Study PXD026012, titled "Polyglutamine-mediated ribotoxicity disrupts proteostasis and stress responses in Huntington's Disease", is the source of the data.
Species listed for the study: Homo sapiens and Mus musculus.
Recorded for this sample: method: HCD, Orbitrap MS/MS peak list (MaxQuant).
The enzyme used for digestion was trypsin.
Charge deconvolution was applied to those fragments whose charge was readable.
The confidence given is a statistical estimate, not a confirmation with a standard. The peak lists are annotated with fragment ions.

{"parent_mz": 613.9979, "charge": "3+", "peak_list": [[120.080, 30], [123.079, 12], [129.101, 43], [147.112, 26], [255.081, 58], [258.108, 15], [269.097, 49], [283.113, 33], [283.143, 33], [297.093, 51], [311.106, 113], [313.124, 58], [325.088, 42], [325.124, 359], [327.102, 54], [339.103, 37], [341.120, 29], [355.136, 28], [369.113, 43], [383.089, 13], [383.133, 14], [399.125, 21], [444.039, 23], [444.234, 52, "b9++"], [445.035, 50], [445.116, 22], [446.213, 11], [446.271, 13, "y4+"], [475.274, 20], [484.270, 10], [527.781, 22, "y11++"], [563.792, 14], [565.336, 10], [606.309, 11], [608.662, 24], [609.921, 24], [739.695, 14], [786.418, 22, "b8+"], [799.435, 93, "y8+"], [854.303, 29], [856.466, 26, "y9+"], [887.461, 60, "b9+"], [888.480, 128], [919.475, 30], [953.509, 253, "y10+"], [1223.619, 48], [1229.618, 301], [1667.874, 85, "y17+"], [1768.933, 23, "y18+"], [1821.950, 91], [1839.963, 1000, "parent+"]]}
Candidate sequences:
* ATGGNRTKTPGPGAQSALR (fairly confident, 90%)
Elemental formula: C75H130N28O26
Theoretical neutral mass: 1838.9711 Da
Error: +0.4 ppm
Intensity explained: 45%
Bond coverage: 7 of 18
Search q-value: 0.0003
Neutral mass: 1838.972 Da
Order not fixed by the main ion series: G3-K8, P12-Q15, S16-R19